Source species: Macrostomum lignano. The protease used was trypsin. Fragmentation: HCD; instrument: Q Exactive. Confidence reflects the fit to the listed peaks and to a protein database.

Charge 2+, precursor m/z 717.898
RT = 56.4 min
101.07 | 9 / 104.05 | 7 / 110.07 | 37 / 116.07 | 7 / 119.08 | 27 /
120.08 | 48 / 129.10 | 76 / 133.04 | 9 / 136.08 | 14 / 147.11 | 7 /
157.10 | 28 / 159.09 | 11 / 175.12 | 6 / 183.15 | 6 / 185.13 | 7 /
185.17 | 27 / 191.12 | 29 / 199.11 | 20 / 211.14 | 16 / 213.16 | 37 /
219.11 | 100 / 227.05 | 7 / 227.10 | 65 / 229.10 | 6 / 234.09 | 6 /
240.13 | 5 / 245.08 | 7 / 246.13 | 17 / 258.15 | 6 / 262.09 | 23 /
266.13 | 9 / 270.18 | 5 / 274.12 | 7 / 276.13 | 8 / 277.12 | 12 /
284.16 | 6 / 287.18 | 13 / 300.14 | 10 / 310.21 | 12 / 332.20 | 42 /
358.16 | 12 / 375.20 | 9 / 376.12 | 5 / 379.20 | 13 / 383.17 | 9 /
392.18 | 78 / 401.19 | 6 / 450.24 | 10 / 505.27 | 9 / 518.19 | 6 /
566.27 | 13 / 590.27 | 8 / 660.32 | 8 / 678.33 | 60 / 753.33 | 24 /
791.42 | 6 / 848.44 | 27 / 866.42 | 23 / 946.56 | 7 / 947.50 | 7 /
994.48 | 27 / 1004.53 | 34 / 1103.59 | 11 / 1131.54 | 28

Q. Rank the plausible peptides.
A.
1) FALVGVGLPMATMK - 0.99

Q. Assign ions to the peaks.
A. 104.05 -> imm M, 120.08 -> imm F, 129.10 -> y1-H2O, 147.11 -> y1, 191.12 -> a2, 219.11 -> b2, 270.18 -> int LVG, 300.14 -> int PMA, 332.20 -> b3, 379.20 -> y3, 401.19 -> int PMAT, 450.24 -> y4, 660.32 -> y6-H2O, 678.33 -> y6, 791.42 -> y7, 848.44 -> y8, 947.50 -> y9, 1004.53 -> y10, 1103.59 -> y11
Probably co-isolated: GVTC(+57.02)IEDMIHQIYTC(+57.02)GPR, 3+, precursor 717.33. Ions: 157.10 -> b2, 175.12 -> y1, 258.15 -> b3, 590.27 -> y5, 753.33 -> y6, 866.42 -> y7, 994.48 -> y8, 1131.54 -> y9